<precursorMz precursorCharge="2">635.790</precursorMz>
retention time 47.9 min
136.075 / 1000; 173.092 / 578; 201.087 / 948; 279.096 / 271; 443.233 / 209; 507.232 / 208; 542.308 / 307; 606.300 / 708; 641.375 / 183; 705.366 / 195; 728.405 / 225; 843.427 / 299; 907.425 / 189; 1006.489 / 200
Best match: AEYDSVVANM[+15.9949]R (0.99)
Formula: C52H83N15O20S | Calculated monoisotopic mass: 1269.5660 Da | Intensity explained: 91% | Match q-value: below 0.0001 | Observed mass: 1269.565 Da
Assigned peaks: imm(Y) = 136.075, a(2) = 173.092, b(2) = 201.087, internal-YD = 279.096, y(4)-CH4SO = 443.233, y(4) = 507.232, y(5) = 606.300, y(6) = 705.366, y(7)-CH4SO = 728.405, y(8)-CH4SO = 843.427, y(8) = 907.425, y(9)-CH4SO = 1006.489

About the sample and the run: The material is from Chlamydomonas reinhardtii. Recorded for this sample: material: soluble secretome of mating gametes; extract: SDS-PAGE gel slice, tryptic digest. Proteolysis was carried out with trypsin. The instrument used was Orbitrap Fusion.